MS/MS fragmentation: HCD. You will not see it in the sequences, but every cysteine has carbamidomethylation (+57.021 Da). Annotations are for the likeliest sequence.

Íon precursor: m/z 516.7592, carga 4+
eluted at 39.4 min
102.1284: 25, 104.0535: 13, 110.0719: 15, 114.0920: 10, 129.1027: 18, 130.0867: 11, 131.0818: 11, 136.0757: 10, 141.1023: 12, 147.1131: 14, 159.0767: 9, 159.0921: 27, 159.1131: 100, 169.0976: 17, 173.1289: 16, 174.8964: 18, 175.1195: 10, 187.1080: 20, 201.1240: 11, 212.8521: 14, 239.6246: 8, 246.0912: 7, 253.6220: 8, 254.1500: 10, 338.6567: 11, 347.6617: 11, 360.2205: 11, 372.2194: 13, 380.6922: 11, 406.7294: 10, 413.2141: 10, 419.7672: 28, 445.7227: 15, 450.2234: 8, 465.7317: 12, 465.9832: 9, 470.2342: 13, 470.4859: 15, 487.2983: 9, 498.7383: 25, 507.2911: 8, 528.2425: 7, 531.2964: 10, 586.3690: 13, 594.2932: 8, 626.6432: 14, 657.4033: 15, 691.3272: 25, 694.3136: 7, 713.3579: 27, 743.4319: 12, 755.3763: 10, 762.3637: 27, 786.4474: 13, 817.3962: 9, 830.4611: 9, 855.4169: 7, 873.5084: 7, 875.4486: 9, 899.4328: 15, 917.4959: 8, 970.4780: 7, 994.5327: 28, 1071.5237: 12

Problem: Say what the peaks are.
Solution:
- 147.1131: y1 +K
- 413.2141: y3 +HE
- 528.2425: y4 +D
- 713.3579: y6 +GK
- 899.4328: y7 +W
- 450.2234: y7(2+)
- 970.4780: y8 +A
- 1071.5237: y9 +T
- 755.3763: y13(2+)
- 855.4169: y15(2+) +AE
- 594.2932: y16(3+) +A
- 626.6432: y17(3+) +P
- 470.2342: y17(4+)
- 187.1080: b2 +SV
- 129.1027: y1-H2O
- 130.0867: y1-NH3
- 169.0976: b2-H2O
- 817.3962: b16-H2O(2+)
- 159.1131: a2
- 110.0719: immonium H
- 159.0921: immonium W
- 470.4859: y17(4+) 13C

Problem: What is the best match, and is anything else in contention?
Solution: SVPAAEHSTITAWGKDHEK - very high